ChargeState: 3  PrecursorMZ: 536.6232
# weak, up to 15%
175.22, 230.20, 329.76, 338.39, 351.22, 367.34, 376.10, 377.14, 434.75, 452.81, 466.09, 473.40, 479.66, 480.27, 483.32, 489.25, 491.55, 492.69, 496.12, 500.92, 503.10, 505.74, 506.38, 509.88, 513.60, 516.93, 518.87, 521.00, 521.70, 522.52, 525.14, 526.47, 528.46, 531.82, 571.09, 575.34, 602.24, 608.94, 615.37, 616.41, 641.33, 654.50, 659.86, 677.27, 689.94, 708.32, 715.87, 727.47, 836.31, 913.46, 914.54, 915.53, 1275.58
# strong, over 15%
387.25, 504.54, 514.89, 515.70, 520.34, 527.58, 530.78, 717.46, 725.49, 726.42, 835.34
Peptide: [+229.1629]-AK[+229.1629]DGQIC[+57.0215]SDR
Confidence: 0.98
Formula: C60[13C]8H116N18[15N]2O22S
Mass error: -1.6 ppm
Matched intensity: 45%
Bond coverage: 6 of 9
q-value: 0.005
Measured neutral mass: 1606.848 Da
Order taken from the database: A1-K2, G4-Q5, I6-C7
Ion assignments: {"y1 +R": 175.22, "y7": 835.34, "b2^2+ +[+229.1629]-AK[+229.1629]": 329.76, "b3^2+ +D": 387.25, "b5^2+ +GQ": 479.66, "b7^2+ +IC[+57.0215]": 616.41, "b8^2+ +S": 659.86, "b9^2+ +D": 717.46, "b6-H2O^2+": 527.58, "parent-H2O^3+": 530.78, "y7 M+1": 836.31}

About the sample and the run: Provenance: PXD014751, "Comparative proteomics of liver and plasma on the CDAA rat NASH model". The sample was sourced from Rattus norvegicus. Cleavage enzyme: trypsin. The measurements used Orbitrap Fusion Lumos as the mass spectrometer and CID for fragmentation. Fragment masses are of low resolution, good to about 0.5 m/z.